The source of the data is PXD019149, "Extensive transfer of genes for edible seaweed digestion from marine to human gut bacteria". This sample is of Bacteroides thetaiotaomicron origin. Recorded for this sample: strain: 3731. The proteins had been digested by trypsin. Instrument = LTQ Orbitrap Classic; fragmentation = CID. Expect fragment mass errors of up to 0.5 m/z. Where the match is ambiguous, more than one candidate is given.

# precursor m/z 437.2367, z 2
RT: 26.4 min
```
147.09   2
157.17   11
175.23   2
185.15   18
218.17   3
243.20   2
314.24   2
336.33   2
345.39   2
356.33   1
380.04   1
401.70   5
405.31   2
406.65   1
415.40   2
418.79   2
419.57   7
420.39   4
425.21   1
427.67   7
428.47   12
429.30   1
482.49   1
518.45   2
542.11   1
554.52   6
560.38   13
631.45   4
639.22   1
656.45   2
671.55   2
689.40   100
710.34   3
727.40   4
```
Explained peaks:
| m/z | ion |
|---|---|
| 218.17 | y2+ +AK |
| 560.38 | y5+ +DNI |
| 689.40 | y6+ +E |
| 401.70 | y7++ +L |
| 185.15 | b2+ +AL |
| 656.45 | b6+ |
| 727.40 | b7+ +A |
| 336.33 | y6-H2O++ |
| 710.34 | b7-NH3+ |
| 157.17 | a2+ |
| 428.47 | prec-H2O++ |
Candidate sequences: {"ALEDNIAK": "99%"}
Modifications: none | Formula: C37H64N10O14 | Calculated monoisotopic mass: 872.4603 Da | Precursor mass error: -1.7 ppm | Matched intensity: 76% | Bond coverage: 5 of 7